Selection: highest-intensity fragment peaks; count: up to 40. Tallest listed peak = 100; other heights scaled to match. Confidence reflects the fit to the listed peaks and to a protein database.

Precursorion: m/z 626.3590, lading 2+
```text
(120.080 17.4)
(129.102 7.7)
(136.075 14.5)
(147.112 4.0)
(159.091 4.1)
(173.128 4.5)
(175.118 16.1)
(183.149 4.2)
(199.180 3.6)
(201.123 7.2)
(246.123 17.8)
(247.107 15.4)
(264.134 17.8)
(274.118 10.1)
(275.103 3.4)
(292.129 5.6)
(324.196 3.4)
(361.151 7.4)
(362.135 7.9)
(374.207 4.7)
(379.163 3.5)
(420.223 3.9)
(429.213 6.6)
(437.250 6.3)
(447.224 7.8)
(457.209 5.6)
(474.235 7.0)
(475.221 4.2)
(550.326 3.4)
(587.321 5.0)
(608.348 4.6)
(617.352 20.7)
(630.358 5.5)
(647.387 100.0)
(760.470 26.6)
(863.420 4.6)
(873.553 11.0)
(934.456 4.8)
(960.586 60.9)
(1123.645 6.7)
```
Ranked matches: {"QYSLLPIYVR": "99%"}
PTMs: none
Calculated monoisotopic mass: 1250.7023 Da
Error: +0.9 ppm
Cleavages seen: 7 of 9
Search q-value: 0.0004
Residues the ladder does not order: P6-I7, Y8-V9
Fragment ions: 136.075 (immonium Y) | 173.128 (int. SL-CO) | 175.118 (y1) | 201.123 (int. SL) | 264.134 (a2) | 274.118 (b2-H2O) | 275.103 (b2-NH3) | 292.129 (b2) | 324.196 (y5(2+)) | 361.151 (b3-H2O) | 362.135 (b3-NH3) | 374.207 (int. PIY) | 379.163 (b3) | 420.223 (y3-NH3) | 437.250 (y3) | 474.235 (b4-H2O) | 475.221 (b4-NH3) | 587.321 (b5-H2O) | 617.352 (precursor-H2O(2+)) | 630.358 (y5-NH3) | 647.387 (y5) | 760.470 (y6) | 873.553 (y7) | 960.586 (y8) | 1123.645 (y9)

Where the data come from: Digest: trypsin. Measurements were performed with Orbitrap Fusion Lumos as the instrument.